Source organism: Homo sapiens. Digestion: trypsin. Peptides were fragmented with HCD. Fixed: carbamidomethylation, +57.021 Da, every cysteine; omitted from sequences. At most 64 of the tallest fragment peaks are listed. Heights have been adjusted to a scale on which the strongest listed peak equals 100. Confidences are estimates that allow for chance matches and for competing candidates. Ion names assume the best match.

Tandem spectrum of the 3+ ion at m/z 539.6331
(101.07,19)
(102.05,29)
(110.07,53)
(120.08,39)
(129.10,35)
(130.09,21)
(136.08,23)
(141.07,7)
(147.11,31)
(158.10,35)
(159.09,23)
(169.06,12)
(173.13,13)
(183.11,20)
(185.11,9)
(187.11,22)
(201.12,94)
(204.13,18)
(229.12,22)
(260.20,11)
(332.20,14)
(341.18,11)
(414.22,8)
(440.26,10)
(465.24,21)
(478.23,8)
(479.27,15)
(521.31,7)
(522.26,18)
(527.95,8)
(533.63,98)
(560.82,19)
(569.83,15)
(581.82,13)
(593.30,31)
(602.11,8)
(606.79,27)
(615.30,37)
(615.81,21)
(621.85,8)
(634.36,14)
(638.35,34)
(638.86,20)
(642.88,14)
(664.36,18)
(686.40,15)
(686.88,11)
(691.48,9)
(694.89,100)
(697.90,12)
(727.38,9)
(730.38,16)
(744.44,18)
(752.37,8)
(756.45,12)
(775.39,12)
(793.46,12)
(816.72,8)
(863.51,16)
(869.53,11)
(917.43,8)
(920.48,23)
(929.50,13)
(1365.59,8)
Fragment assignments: 101.07 [imm(Q)] | 102.05 [a1] | 110.07 [imm(H)] | 120.08 [imm(F)] | 129.10 [y1-H2O] | 130.09 [y1-NH3] | 136.08 [imm(Y)] | 147.11 [y1] | 187.11 [y2-NH3] | 201.12 [a2] | 204.13 [y2] | 229.12 [b2] | 332.20 [y3] | 414.22 [YLH internal] | 479.27 [y4] | 533.63 [precursor-H2O^3+] | 560.82 [b9-H2O^2+] | 569.83 [b9^2+] | 581.82 [y9^2+] | 593.30 [y5] | 634.36 [b10-H2O^2+] | 638.35 [y10^2+] | 694.89 [y11^2+] | 727.38 [b12-NH3^2+] | 744.44 [y12^2+] | 756.45 [b6-H2O] | 869.53 [b7-H2O]
Potential peptides:
#1 EVLLRYLHNFQGK | 99%
PTMs: none | Matched intensity: 60% | Protein's organism: Homo sapiens